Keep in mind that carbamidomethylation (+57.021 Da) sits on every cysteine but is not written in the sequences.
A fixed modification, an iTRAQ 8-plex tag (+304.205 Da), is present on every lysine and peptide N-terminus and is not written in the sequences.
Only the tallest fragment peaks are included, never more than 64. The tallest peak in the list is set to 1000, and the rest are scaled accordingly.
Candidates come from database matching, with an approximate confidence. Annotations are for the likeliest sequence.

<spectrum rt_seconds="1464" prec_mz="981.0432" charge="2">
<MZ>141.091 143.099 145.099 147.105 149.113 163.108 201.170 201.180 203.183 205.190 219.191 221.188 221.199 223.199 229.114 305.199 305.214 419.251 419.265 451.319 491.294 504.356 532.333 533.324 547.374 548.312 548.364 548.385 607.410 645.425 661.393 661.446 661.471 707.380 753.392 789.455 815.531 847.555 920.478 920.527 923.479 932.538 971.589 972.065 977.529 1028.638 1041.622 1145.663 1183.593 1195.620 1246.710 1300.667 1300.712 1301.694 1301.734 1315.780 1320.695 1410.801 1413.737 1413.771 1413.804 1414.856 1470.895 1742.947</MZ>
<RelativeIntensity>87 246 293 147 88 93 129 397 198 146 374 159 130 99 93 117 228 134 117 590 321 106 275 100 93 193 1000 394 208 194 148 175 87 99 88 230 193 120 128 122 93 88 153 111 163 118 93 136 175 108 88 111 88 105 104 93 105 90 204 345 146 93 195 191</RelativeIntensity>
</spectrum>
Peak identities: y(1)+ at 451.319, y(2)+ at 548.364, y(3)+ at 661.446, y(5)+ at 847.555, y(7)+ at 1041.622, y(9)+ at 1300.712, y(10)+ at 1413.804, b(1)+ at 491.294, b(2)+ at 548.312, b(3)+ at 661.393, b(4)+ at 789.455, b(5)+ at 920.478, b(6)+ at 977.529, b(9)+ at 1300.667, b(10)+ at 1413.771, b(10)++ at 707.380, b(8)-H2O+ at 1183.593, precursor-H2O++ at 972.065, tag ion at 305.214
Leading candidate: WGLQMGHSVLPK [0.99]
Calculated monoisotopic mass: 1960.1178 Da
Precursor error: -23.4 ppm
Intensity explained: 39%
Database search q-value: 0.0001
Neutral mass: 1960.072 Da

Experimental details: The sample analysed here came from Arachis hypogaea. Recorded for this sample: run type: fraction series; material: shell; extract: high-pH reversed-phase peptide fraction; itraq channels: mixed treatment conditions. The digesting enzyme was trypsin. The mass spectrometer used for acquisition was TripleTOF 5600.